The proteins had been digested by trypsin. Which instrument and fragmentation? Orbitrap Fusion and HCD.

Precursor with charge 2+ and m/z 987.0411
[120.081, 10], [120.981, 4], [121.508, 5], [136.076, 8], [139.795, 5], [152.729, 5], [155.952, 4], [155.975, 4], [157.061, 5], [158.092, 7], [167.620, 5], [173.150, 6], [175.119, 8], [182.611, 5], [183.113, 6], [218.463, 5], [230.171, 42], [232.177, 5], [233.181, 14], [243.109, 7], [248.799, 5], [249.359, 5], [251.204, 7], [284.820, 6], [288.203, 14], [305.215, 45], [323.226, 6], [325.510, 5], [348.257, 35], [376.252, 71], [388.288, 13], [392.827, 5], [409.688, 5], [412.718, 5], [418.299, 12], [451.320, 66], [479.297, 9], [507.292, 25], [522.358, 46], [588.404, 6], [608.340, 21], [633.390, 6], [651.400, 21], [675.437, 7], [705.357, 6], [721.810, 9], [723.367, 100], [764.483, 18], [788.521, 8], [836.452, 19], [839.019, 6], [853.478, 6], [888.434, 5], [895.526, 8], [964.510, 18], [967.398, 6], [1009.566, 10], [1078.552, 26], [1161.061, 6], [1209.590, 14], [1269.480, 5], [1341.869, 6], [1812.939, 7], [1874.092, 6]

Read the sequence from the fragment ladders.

A precursor at m/z 987.0411 with charge 2+ means a neutral mass of 1972.068 Da.

Here is the y series, read from the C-terminus and starting from water plus a proton (19.018):
y1 451.320: +432.302 = K(+304.21)
y2 522.358: +71.038 = A
y3 651.400: +129.042 = E
y4 764.483: +113.083 = L/I
y5 895.526: +131.043 = M
y6 1009.566: +114.040 = N
MH+ exceeds the last y ion by 963.51, corresponding to a gap (residues unknown)

b-ion series, N-terminus onward, starting at 1.007 (a proton):
b1 376.252: +375.245 = A with the terminal +304.21
b2 507.292: +131.040 = M
b3 608.340: +101.048 = T
b4 723.367: +115.027 = D
b5 836.452: +113.085 = L/I
b6 964.510: +128.058 = Q
b7 1078.552: +114.042 = N
b8 1209.590: +131.038 = M

Matched to [TMTpro]-AMTDLQNMLEAK[TMTpro], 1972.062 Da calc. The masses do not tell L from I, so that choice is not read from the ladders.

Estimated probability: 99%
Peak assignments: 243.11 [internal QN] | 305.22 [tag ion] | 348.26 [a_1] | 376.25 [b_1] | 451.32 [y_1] | 479.30 [a_2] | 507.29 [b_2] | 522.36 [y_2] | 608.34 [b_3] | 633.39 [y_3-H2O] | 651.40 [y_3] | 705.36 [b_4-H2O] | 723.37 [b_4] | 764.48 [y_4] | 836.45 [b_5] | 895.53 [y_5] | 964.51 [b_6] | 1009.57 [y_6] | 1078.55 [b_7] | 1209.59 [b_8]